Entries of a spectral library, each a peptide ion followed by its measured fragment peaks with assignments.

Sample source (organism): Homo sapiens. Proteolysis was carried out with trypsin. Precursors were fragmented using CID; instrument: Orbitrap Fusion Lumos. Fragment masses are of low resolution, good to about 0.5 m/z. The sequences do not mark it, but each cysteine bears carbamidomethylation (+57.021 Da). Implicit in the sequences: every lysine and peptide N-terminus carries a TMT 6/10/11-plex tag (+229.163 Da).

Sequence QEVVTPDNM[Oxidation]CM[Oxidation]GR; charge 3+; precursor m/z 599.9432
293.77:11 343.41:44
379.86:13 384.85:15
393.90:268 [b5²⁺] 400.78:29 [y6²⁺]
419.40:11 433.40:34 [b6-H2O²⁺]
474.74:19 487.43:32 [b2]
490.90:14 498.02:93 [y8-H2O²⁺]
506.87:999 [y8²⁺] 539.32:50 [y4]
548.09:20 548.80:24
557.37:274 572.76:94
578.69:27 579.53:13
582.26:16 585.43:20
586.48:94 [b3] 588.24:130
621.49:18 630.45:51 [b9²⁺]
685.55:262 [b4] 686.43:34
768.55:21 [b5-H2O] 785.64:11
786.57:539 [b5] 787.52:39 [b5 isotope]
800.36:27 [y6] 915.39:30 [y7]
994.43:17 995.41:11
998.61:12 [b7] 1012.47:217 [y8]
1013.43:28 [y8 isotope] 1113.51:31 [y9]
Confidence: 0.99